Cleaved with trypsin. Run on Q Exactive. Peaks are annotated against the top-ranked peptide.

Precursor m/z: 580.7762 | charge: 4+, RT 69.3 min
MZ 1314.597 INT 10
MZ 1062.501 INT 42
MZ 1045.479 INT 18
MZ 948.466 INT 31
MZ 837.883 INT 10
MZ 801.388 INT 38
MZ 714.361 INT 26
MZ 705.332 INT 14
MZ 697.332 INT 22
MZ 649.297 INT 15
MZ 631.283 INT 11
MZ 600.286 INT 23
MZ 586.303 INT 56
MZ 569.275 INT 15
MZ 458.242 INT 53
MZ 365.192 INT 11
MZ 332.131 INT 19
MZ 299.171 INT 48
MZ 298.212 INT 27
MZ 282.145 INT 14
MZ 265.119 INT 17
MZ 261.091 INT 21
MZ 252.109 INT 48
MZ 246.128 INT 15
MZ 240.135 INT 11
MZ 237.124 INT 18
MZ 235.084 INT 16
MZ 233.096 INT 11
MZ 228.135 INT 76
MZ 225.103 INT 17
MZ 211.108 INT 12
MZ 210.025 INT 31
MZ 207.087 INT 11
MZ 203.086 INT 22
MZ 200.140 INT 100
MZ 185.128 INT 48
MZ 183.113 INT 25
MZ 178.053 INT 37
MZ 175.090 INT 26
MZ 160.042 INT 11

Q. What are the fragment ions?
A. y_1 +R[Label:13C(6)15N(4)] = 185.128; y_2 +L = 298.212; y_3 +C[Carbamidomethyl] = 458.242; y_4 +Q = 586.303; y_5 +Q = 714.361; y_6 +S = 801.388; y_7 +F = 948.466; y_8 +N = 1062.501; y_9^2 +H = 600.286; b_2 +NL = 228.135; b_3 +A = 299.171; y_4-NH3 = 569.275; y_5-NH3 = 697.332; y_8-NH3 = 1045.479; y_11-NH3^2 = 705.332; b_2-NH3 = 211.108; b_3-NH3 = 282.145; a_2 = 200.140; internal AM-CO = 175.090; internal AM = 203.086; internal ME-CO = 233.096; internal TY-CO = 237.124; internal NH = 252.109; internal ME = 261.091; internal TY = 265.119; internal AME = 332.131; internal INH = 365.192

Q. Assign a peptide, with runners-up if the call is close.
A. NLAMEATYINHNFSQQC[Carbamidomethyl]LR[Label:13C(6)15N(4)] [99%]